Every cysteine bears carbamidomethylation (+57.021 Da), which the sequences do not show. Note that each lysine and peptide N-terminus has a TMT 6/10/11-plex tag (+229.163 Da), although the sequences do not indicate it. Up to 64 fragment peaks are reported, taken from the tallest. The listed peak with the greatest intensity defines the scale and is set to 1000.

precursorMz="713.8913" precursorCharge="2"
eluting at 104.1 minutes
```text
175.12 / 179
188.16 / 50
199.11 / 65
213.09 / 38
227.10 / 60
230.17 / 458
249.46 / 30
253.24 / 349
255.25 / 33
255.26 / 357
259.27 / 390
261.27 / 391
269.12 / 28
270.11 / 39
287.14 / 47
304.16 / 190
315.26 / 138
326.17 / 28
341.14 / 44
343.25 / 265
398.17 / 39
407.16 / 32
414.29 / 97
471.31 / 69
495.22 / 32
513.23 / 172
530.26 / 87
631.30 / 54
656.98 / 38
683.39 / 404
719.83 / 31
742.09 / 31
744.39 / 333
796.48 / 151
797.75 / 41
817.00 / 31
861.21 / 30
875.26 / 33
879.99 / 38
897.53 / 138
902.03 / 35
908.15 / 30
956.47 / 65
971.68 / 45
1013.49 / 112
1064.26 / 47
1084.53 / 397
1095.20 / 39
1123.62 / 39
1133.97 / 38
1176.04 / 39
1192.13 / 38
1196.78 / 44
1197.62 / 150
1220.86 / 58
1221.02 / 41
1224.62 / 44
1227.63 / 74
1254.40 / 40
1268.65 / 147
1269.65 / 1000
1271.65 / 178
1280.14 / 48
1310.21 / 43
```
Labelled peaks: 175.12 (y1) | 304.16 (y2) | 530.26 (y4) | 631.30 (y5) | 744.39 (y6) | 956.47 (y8) | 1013.49 (y9) | 1084.53 (y10) | 343.25 (b1) | 414.29 (b2) | 471.31 (b3) | 683.39 (b5) | 796.48 (b6) | 897.53 (b7) | 1123.62 (b9) | 287.14 (y2-NH3) | 513.23 (y4-NH3) | 315.26 (a1) | 270.11 (int. GPD) | 326.17 (int. PDL) | 341.14 (int. AGPD) | 230.17 (whole tag)
Putative IDs:
* LAGPDLTPEER	0.99
PTMs: only the fixed ones; Chemical formula: C59[13C]4H104N15[15N]O21; Share of listed intensity explained: 45%; Backbone bonds with an ion: 8 of 10; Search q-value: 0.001; Protein: RNA-binding protein 39 (MGAL_10B015729, A0A8B6GHX5); Position in protein: 139-149; Stretches of unproven order: P4-D5, P8-E9

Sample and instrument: Origin (species): Mytilus galloprovincialis. Cleaved with trypsin. The data come from LTQ Orbitrap Elite.